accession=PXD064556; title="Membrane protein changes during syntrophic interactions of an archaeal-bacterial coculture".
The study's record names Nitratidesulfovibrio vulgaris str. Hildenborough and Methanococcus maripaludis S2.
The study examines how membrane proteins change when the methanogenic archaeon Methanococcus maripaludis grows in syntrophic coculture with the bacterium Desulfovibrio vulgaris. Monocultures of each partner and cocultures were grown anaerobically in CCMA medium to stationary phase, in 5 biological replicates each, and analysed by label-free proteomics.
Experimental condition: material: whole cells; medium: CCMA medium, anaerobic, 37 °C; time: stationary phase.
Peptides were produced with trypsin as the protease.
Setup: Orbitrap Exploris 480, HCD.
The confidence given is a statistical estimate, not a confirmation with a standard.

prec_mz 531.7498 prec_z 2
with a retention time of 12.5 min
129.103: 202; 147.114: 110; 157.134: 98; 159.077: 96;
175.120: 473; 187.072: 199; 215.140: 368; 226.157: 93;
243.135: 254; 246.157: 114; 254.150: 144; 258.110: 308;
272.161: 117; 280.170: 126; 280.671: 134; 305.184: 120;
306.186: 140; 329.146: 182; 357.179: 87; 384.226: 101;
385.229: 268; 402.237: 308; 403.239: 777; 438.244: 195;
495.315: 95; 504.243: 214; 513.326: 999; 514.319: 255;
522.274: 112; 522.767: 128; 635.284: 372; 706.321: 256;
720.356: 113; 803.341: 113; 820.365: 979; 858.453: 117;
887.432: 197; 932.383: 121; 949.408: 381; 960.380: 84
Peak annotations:
175.120 → y1 +R
246.157 → y2 +A
504.243 → y4 +EE
635.284 → y5 +M
706.321 → y6 +A
820.365 → y7 +N
949.408 → y8 +E
243.135 → b2 +IE
357.179 → b3 +N
803.341 → y7-NH3
932.383 → y8-NH3
215.140 → a2
Candidate: IENAMEEAR (firm)
PTMs: none
Chemical formula: C42H71N13O17S
Mass error: +3.7 ppm
Explained intensity: 39%
Backbone bonds with an ion: 7 of 8
Protein: Ribosome maturation protein SDO1 (MMP0250, Q6M0M0)
Residues: 125-133
Organism: Methanococcus maripaludis
Residues whose order the peaks leave open: none